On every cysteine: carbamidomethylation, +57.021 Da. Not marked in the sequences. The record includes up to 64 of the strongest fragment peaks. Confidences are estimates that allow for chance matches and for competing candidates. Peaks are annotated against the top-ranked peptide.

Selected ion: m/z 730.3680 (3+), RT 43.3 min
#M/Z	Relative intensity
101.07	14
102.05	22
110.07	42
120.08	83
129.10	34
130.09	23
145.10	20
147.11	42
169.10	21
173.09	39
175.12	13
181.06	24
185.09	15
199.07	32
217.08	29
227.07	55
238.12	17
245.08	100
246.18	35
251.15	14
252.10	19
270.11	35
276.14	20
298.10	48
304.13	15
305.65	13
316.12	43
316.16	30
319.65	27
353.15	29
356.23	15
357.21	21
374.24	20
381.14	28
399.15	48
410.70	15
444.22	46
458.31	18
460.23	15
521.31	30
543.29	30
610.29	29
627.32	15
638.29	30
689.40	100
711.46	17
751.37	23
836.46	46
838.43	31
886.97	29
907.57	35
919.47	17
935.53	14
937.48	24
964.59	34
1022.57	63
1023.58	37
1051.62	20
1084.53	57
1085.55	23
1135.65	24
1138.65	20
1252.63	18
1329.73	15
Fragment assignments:
immonium Q 101.07
a1 102.05
immonium H 110.07
immonium F 120.08
y1-H2O 129.10
y1-NH3 130.09
int AT-CO 145.10
y1 147.11
int PA 169.10
int AT 173.09
int PS 185.09
a2 217.08
b2-H2O 227.07
b2 245.08
y2 246.18
int HL 251.15
int FQ 276.14
b3-H2O 298.10
b3 316.12
int FPA 316.16
y3-H2O 356.23
y3-NH3 357.21
y3 374.24
b4-H2O 399.15
int PAFQ 444.22
y4 521.31
int PAFQV 543.29
y6 689.40
y7 836.46
y17(2+) 886.97
y8 935.53
y18(2+) 937.48
y9 1022.57
y10 1135.65
y12 1329.73
Rank 1: EDATPSASTGHLSVFPAFQVK
Conf.: secure, 99%
Could also be: none
PTMs: none
Monoisotopic mass: 2188.0800 Da
Bond coverage: 13 of 20
Measured neutral mass: 2188.082 Da
Order taken from the database: E1-D2, P5-T9, G10-H11, P16-A17

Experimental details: The sample: run type: standard. The technique used to fragment the peptides was HCD. Sample: chemically synthesised peptides.